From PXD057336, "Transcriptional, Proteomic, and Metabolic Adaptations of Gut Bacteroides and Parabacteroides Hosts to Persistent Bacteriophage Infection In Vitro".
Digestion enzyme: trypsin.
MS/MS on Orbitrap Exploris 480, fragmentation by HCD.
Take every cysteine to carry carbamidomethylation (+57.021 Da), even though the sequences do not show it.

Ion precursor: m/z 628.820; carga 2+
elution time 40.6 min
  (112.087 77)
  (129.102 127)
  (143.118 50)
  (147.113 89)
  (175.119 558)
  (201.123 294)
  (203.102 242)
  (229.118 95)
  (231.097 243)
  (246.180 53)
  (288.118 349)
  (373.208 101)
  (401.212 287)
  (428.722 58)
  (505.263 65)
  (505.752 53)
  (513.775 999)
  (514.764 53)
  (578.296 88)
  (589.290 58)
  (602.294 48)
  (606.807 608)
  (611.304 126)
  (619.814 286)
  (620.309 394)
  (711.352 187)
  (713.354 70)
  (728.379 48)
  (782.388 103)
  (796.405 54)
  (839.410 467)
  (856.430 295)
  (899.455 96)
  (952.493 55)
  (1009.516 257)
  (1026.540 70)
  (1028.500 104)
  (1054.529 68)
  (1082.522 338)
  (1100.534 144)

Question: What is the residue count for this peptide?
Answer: 12 residues.

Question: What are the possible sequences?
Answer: TEGLGAGNRPER (confidence 0.99)

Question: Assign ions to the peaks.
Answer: 112.09 is imm. R-NH3 | 175.12 is y1 | 203.10 is a2 | 231.10 is b2 | 288.12 is b3 | 401.21 is y3 | 505.26 is y10-NH3^2+ | 513.78 is y10^2+ | 578.30 is y11^2+ | 619.81 is prec-H2O^2+ | 620.31 is prec-NH3^2+ | 711.35 is y6-NH3 | 728.38 is y6 | 782.39 is y7-NH3 | 856.43 is b9 | 952.49 is y9-NH3 | 1009.52 is y10-NH3 | 1026.54 is y10 | 1054.53 is a11 | 1082.52 is b11